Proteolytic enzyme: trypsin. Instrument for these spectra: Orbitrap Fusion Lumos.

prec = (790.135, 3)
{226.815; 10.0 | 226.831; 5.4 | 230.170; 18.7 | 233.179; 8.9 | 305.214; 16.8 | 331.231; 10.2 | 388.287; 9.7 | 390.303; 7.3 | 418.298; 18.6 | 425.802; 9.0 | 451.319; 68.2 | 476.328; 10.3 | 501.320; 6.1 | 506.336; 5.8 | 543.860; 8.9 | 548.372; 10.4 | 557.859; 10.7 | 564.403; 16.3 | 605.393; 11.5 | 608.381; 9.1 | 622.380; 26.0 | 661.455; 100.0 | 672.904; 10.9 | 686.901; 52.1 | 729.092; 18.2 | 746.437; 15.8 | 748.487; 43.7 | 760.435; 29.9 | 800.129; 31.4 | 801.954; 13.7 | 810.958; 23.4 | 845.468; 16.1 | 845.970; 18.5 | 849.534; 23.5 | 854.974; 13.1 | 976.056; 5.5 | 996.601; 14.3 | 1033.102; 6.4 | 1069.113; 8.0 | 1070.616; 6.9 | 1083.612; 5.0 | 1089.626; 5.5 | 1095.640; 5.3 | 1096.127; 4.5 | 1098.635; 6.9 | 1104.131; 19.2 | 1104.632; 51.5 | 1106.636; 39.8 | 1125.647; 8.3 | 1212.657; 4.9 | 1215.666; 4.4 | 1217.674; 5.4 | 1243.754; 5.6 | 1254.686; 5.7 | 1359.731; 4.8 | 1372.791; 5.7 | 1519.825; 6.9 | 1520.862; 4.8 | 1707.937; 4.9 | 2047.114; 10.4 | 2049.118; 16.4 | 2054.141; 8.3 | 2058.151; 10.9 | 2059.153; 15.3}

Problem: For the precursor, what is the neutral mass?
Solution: The expression (m/z − 1.00728) × 3 evaluates to 2367.383 Da.

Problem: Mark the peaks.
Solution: 451.319 = y_1 +K(tmtpro); 564.403 = y_2 +L; 661.455 = y_3 +P; 331.231 = y_3++; 748.487 = y_4 +S; 849.534 = y_5 +T; 996.601 = y_6 +F; 1125.647 = y_7 +E; 1254.686 = y_8 +E; 976.056 = y_11++ +K(tmtpro)TY; 418.298 = b_1 +(tmtpro)-L; 425.802 = b_2++ +K(tmtpro); 476.328 = b_3++ +T; 557.859 = b_4++ +Y; 1243.754 = b_5 +E; 622.380 = b_5++; 1372.791 = b_6 +E; 686.901 = b_6++; 760.435 = b_7++ +F; 810.958 = b_8++ +T; 1707.937 = b_9 +S; 801.954 = b_8-H2O++; 845.468 = b_9-H2O++; 390.303 = a_1; 305.214 = cleaved tag; 845.970 = b_9-H2O++ iso1

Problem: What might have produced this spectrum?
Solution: (tmtpro)-LK(tmtpro)TYEEFTSPLK(tmtpro)
Match probability: 99%

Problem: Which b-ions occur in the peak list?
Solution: b1, b2, b3, b4, b5, b6, b7, b8 and b9.